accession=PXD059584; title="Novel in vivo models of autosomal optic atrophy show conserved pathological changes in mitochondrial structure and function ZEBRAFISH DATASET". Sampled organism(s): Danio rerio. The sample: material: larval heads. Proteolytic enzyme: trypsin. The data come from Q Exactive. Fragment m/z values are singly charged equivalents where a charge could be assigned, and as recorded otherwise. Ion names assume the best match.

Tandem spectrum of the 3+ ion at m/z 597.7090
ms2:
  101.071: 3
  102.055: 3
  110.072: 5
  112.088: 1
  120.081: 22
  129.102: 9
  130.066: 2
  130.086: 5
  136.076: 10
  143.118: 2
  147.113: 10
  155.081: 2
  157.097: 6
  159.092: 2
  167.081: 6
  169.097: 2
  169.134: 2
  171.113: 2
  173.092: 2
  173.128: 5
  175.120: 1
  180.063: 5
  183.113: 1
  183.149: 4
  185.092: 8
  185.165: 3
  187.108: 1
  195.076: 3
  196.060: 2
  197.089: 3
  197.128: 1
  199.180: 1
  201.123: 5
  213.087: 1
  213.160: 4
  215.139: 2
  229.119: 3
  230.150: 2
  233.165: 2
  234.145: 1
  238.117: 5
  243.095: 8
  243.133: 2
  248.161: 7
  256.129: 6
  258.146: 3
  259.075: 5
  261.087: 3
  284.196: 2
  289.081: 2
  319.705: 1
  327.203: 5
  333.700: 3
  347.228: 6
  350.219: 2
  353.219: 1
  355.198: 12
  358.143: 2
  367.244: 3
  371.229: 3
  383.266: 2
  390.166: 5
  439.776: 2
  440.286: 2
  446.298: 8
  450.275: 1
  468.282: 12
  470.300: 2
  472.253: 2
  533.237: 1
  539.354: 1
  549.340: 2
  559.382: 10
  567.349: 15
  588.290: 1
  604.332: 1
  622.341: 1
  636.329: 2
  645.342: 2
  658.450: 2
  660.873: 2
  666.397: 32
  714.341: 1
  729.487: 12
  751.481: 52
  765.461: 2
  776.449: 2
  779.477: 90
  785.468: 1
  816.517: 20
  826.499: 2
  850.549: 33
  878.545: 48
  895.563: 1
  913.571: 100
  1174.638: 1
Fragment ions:
102.055: Imm-E
112.088: Imm-R-NH3
129.102: y1-H2O
130.086: y1-NH3
143.118: int. LG-CO
147.113: y1
157.097: int. PS-CO
167.081: int. PS-H2O
169.134: int. VP-CO
171.113: int. LG
173.128: int. VT-CO
175.120: b3-H2O^2
183.113: int. VT-H2O
183.149: a2
185.092: int. PS
185.165: int. LV-CO
197.128: int. VP
201.123: int. VT
213.160: int. LV
215.139: y4-NH3^2
230.150: y2-H2O
238.117: int. PSA-H2O
243.133: int. EL
248.161: y2
256.129: int. PSA
258.146: int. SAV
284.196: int. LGL
333.700: b6^2
347.228: y3
350.219: b3-NH3
355.198: int. VPSA
367.244: b3
371.229: int. SAVL
383.266: int. LGLV
439.776: b8^2
446.298: y4
468.282: int. PSAVL
559.382: y5
567.349: int. PSAVLV
658.450: y6
666.397: b6
729.487: y7
751.481: a7
779.477: b7
816.517: y8
850.549: a8
878.545: b8
895.563: y9-H2O
913.571: y9
Proposed peptide: PLRELGLVPSAVLVVTK
Assignment confidence: firm, 99%
Mods: none; Error: +1.2 ppm; Bond coverage: 12 of 16; Protein match: UBX domain-containing protein 1 (ubxn1, Q6NXA9); Position in protein: 277-293; Stretches of unproven order: P1-R3, E4-G6